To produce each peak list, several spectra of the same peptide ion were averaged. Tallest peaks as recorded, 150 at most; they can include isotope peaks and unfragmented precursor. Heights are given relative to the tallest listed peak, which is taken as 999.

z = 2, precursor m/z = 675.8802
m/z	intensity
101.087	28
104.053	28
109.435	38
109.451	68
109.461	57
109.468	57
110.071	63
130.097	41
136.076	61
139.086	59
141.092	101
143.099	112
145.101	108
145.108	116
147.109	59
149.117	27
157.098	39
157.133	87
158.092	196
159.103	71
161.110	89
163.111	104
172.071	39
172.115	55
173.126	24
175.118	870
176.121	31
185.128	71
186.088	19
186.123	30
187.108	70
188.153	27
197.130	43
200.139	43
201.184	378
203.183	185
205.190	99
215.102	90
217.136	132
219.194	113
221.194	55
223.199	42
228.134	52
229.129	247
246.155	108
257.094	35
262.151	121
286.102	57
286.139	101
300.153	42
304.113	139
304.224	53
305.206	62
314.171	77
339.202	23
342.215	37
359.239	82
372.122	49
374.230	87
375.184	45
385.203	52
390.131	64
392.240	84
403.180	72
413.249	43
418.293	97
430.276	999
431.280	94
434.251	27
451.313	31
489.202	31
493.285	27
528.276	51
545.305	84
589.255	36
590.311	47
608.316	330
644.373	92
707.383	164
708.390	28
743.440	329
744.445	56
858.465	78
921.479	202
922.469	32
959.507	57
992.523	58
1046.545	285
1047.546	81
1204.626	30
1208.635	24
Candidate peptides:
  [iTRAQ8plex]-STDVVDAIAR | very strong
PTMs: an iTRAQ 8-plex tag on the N-terminus
Calculated monoisotopic mass: 1349.7457 Da
Bonds covered: 9 of 9
Protein match: NADH dehydrogenase [ubiquinone] flavoprotein 1, mitochondrial (At5g08530, Q9FNN5)
Stretches of unproven order: none
Ions assigned:
  430.276 y4
  175.118 y1
  608.316 b3
  743.440 y7
  229.129 y2-NH3
  921.479 b6
  158.092 y1-NH3
  707.383 b4
  246.155 y2
  286.139 internal VDA
  431.280 y4 M+1
  644.373 y6
  215.102 internal DV
  157.133 internal AI-CO
  545.305 y5
  392.240 b1
  359.239 y3
  858.465 y8
  314.171 y6-NH3++
  185.128 internal AI
  187.108 internal DV-CO
  992.523 b7
  959.507 y9
  744.445 y7 M+1
  385.203 internal VVDA
  528.276 y5-NH3
  590.311 b3-H2O
  413.249 y4-NH3
  300.153 internal DAI
  342.215 y3-NH3
  922.469 b6 M+1
  176.121 y1 M+1
  708.390 b4 M+1
  493.285 b2

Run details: The sample comes from Arabidopsis thaliana. Which fragmentation method? HCD.